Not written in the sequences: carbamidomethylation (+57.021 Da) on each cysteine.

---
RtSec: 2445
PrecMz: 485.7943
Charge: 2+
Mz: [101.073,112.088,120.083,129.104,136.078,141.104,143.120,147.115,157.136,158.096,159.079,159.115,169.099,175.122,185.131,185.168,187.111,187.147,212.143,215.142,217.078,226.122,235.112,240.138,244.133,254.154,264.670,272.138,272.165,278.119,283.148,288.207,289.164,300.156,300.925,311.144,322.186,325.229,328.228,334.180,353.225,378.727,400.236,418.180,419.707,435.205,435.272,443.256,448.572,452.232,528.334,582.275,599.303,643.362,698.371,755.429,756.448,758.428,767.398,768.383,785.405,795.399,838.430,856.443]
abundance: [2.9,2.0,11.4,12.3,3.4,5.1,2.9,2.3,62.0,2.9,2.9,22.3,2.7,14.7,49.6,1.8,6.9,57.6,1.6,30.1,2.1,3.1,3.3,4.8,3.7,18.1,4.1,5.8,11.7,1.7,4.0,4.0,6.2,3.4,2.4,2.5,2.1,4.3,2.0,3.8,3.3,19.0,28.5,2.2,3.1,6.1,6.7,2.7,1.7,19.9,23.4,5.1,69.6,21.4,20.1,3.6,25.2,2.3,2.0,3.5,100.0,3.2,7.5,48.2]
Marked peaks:
y1 +R 175.122
y4 +PAG 400.236
y5 +K 528.334
y5^2 264.670
y6 +D 643.362
y6^2 322.186
y7 +L 756.448
y7^2 378.727
y8^2 +L 435.272
b2 +TL 215.142
b3 +L 328.228
b4 +D 443.256
y1-17 158.096
a2 187.147
int(PAG) 226.122
Imm-R-17 112.088
Possible peptides: {"TLLDKPAGR": "99%"}
Mods: none
Molecular formula: C42H75N13O13
Calculated monoisotopic mass: 969.5607 Da
Precursor mass error: +13.7 ppm
Intensity explained: 30%
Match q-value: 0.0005
Source protein: Hypoxanthine phosphoribosyltransferase (hpt, A0A1D2L0M0)
Location: 126-134
Organism: Brochothrix thermosphacta
Neutral mass: 969.574 Da
Termini: one end was not made by the enzyme
Residues the ladder does not order: P6-G8

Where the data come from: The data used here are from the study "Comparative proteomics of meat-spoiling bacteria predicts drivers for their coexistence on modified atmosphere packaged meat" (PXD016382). Conditions of this sample: material: bacterial cells; medium: meat simulation medium; time: exponential growth phase. Proteins were cut into peptides with trypsin. MS instrument: Q Exactive HF-X | fragmentation: HCD.